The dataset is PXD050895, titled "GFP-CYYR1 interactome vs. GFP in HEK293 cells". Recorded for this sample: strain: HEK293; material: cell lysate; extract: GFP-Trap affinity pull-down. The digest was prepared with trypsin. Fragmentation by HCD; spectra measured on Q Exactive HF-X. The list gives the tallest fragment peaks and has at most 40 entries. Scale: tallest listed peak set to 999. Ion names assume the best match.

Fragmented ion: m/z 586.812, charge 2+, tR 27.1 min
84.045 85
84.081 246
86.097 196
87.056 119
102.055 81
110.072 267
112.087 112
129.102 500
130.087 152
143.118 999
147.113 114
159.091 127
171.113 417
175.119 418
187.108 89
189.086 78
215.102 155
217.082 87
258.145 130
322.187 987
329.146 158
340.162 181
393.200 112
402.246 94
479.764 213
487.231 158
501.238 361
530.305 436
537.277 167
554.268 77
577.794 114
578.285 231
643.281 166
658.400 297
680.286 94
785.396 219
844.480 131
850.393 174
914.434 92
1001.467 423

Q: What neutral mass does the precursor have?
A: It comes to 1171.609 Da, via (m/z − 1.00728) × 2.

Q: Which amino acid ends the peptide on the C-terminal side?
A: Residue: arginine (R).

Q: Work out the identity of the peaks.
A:
- 175.119: y1+ +R
- 402.246: y3+ +NL
- 530.305: y4+ +Q
- 658.400: y5+ +K
- 844.480: y6+ +W
- 479.764: y7++ +N
- 537.277: y8++ +D
- 215.102: b2+ +VD
- 329.146: b3+ +N
- 187.108: a2+
- 84.045: imm(Q-NH3)
- 84.081: imm(K-NH3)
- 86.097: imm(L/I)
- 87.056: imm(N)
- 112.087: imm(R-NH3)
- 159.091: imm(W)

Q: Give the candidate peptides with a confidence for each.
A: {"VDNWKQNLR": "99%"}
Another precursor seems to contribute: AVSEGYKDFR (2+), giving b2+ 171.113, b3+ 258.145, y2+ 322.187, y6+ 785.396, b8+ 850.393, y7+ 914.434, y8+ 1001.467